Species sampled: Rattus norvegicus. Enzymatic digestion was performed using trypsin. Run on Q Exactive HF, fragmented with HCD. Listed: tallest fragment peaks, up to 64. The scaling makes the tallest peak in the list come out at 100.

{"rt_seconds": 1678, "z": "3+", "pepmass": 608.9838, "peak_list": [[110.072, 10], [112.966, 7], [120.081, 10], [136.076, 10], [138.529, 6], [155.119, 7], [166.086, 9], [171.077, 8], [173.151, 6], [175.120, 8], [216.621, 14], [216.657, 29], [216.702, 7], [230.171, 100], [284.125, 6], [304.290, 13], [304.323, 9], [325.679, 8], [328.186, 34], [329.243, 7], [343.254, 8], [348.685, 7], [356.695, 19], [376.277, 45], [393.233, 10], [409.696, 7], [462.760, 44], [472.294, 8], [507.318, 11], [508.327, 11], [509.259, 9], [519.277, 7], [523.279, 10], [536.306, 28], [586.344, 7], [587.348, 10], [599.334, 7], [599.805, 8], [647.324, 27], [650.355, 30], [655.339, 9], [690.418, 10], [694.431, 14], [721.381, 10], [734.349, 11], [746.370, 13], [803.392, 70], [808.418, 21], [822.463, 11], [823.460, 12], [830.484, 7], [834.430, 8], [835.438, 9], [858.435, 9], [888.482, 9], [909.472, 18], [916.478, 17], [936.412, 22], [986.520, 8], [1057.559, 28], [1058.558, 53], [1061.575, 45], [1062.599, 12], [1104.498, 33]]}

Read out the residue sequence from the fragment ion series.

A precursor at m/z 608.9838 with charge 3+ means a neutral mass of 1823.930 Da.

Take water plus a proton (19.018) as the start and read the y series from the C-terminus:
y1 376.277: +357.259 = K(+229.16)
y2 536.306: +160.029 = C(+57.02)
y3 650.355: +114.049 = N
y4 721.381: +71.026 = A
y5 808.418: +87.037 = S
y6 909.472: +101.054 = T
From the final y ion to the full peptide (MH+): 915.46 = a gap (residues unknown)

The b-ion series, read from the N-terminus, with a start of 1.007 (one proton):
b1 343.254: +342.247 = L/I with the terminal +229.16
b2 472.294: +129.040 = E
b3 586.344: +114.050 = N
b4 746.370: +160.026 = C(+57.02)
b5 803.392: +57.022 = G
b6 916.478: +113.086 = L/I

With a calculated mass of 1823.928 Da, [TMT6plex]-LENC[Carbamidomethyl]GITSANC[Carbamidomethyl]K[TMT6plex] is the matched peptide. The mass differences alone cannot distinguish L from I.

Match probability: 99%
Labelled peaks: 376.277 y1; 536.306 y2; 650.355 y3; 325.679 y3^2; 721.381 y4; 808.418 y5; 909.472 y6; 343.254 b1; 472.294 b2; 586.344 b3; 746.370 b4; 803.392 b5; 916.478 b6; 519.277 y2-NH3; 1061.575 y8-H2O; 888.482 a6; 230.171 tag ion